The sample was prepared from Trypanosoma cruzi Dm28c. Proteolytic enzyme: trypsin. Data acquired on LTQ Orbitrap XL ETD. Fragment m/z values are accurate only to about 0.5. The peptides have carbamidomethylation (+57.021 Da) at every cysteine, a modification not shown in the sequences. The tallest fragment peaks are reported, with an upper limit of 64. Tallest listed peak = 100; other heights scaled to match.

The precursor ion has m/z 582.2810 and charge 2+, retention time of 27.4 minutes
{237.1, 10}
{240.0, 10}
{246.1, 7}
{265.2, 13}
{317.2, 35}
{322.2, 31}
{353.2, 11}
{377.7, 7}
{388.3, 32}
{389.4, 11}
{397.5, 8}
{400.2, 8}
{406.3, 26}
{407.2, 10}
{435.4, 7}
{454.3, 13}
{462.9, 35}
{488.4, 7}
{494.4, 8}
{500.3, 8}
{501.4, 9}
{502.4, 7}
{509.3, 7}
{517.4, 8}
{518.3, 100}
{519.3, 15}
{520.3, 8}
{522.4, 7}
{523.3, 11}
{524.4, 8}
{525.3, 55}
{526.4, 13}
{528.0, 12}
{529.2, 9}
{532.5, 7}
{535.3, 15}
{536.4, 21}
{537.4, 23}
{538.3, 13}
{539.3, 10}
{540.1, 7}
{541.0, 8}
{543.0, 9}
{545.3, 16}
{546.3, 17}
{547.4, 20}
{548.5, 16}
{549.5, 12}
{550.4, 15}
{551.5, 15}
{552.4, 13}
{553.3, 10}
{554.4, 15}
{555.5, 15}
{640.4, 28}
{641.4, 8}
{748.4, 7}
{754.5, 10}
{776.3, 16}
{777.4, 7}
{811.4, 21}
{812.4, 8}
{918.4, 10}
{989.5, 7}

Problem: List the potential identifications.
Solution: [Gln->pyro-Glu]-QQLGNDHAAAR - high

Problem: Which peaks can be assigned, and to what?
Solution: 240.0 -> b2, 246.1 -> y2, 317.2 -> y3, 353.2 -> b3, 377.7 -> y7++, 388.3 -> y4, 389.4 -> y4 isotope, 406.3 -> y8++, 462.9 -> y9++, 525.3 -> y5, 526.4 -> y5 isotope, 640.4 -> y6, 641.4 -> y6 isotope, 748.4 -> a7, 754.5 -> y7, 776.3 -> b7, 777.4 -> b7 isotope, 811.4 -> y8, 812.4 -> y8 isotope, 918.4 -> b9, 989.5 -> b10

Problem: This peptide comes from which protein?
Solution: DNA topoisomerase 2 (TOP2, P30190), residues 760 to 770 (shared; other genes: 2).